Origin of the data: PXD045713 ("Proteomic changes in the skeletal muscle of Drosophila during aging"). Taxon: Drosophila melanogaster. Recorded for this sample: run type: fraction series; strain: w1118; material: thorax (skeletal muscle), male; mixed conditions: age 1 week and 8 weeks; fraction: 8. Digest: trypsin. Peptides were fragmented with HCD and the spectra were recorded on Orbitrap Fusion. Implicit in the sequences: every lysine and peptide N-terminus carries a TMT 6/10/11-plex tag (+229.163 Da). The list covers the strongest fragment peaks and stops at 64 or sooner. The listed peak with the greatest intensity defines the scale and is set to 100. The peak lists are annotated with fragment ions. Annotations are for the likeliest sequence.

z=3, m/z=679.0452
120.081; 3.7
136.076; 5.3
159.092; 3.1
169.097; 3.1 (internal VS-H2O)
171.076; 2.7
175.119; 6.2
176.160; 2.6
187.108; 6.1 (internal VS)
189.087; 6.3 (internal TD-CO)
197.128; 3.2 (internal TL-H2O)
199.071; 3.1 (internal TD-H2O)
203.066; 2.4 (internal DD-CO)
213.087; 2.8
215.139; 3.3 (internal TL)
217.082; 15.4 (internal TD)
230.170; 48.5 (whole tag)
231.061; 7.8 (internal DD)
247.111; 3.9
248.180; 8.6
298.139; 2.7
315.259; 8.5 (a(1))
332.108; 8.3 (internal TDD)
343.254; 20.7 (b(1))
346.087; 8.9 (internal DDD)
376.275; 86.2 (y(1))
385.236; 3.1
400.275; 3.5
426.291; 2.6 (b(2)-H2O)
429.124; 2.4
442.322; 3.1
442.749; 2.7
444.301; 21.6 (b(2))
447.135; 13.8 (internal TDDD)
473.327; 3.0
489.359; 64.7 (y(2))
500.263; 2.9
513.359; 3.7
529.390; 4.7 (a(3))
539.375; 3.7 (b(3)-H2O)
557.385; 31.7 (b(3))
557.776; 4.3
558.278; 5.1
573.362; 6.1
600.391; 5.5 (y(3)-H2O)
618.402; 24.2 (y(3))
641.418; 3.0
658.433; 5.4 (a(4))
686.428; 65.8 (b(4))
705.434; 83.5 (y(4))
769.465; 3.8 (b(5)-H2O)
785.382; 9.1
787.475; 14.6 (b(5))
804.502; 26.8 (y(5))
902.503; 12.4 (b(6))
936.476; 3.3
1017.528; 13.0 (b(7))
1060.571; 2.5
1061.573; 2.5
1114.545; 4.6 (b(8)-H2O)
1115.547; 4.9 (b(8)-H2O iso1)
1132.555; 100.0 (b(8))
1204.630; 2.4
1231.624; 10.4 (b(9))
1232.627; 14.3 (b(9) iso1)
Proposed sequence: ITLETDDDVVSEIK - 99%
PTMs: only the fixed ones
Chemical formula: C83[13C]8H153N17[15N]2O32
Precursor mass error: -0.0 ppm
Bond coverage: 13 of 13
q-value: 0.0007
From protein: Splicing factor 3B subunit 3 (Sf3b3, Q9W0M7)
Position in protein: 313-326
Protein's organism: Drosophila melanogaster
Neutral mass: 2034.114 Da